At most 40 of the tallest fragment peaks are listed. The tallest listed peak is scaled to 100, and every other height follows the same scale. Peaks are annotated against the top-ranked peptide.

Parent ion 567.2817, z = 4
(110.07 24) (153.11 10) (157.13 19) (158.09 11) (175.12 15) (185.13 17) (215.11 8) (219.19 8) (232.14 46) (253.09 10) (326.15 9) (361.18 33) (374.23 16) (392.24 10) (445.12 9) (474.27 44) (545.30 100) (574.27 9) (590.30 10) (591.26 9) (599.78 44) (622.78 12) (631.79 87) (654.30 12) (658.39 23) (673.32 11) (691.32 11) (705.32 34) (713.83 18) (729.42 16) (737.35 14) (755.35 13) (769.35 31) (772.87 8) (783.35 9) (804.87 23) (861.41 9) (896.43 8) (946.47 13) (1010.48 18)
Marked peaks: 175.12 y1+ | 232.14 y2+ | 361.18 y3+ | 474.27 y4+ | 545.30 y5+ | 658.39 y6+ | 729.42 y7+ | 392.24 b1+ | 654.30 b3+ | 783.35 b4+ | 896.43 b5+ | 1010.48 b6+ | 574.27 b7++ | 631.79 b8++ | 705.32 b9++ | 769.35 b10++ | 804.87 b11++ | 861.41 b12++ | 158.09 y1-NH3+ | 215.11 y2-NH3+ | 590.30 b3-CH4SO+ | 946.47 b6-CH4SO+ | 622.78 b8-H2O++ | 755.35 a4+ | 157.13 int. AL-CO | 185.13 int. AL | 253.09 int. HD | 110.07 imm(H)
Possible peptides:
* [iTRAQ8plex]-SM[Oxidation]DELNHDFQALALEGR, probability 0.99
Mods: an iTRAQ 8-plex tag on the N-terminus and oxidation on M2; Molecular formula: C89[13C]7H152N27[15N]O33S; Monoisotopic mass: 2265.1003 Da; Mass error: -1.1 ppm; Intensity explained: 80%; Bond coverage: 15 of 16; Source protein: Pumilio homolog 1 (Pum1, A6ISP6); Protein positions: 124-140; Precursor neutral mass: 2265.098 Da

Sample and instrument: The sample was prepared from Rattus rattus. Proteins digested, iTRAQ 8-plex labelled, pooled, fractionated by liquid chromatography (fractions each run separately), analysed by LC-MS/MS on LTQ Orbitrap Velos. The sample: material: INS-1E insulinoma cells; strain: INS-1E. Cleaved with trypsin. Instrument = LTQ Orbitrap Velos; fragmentation = HCD.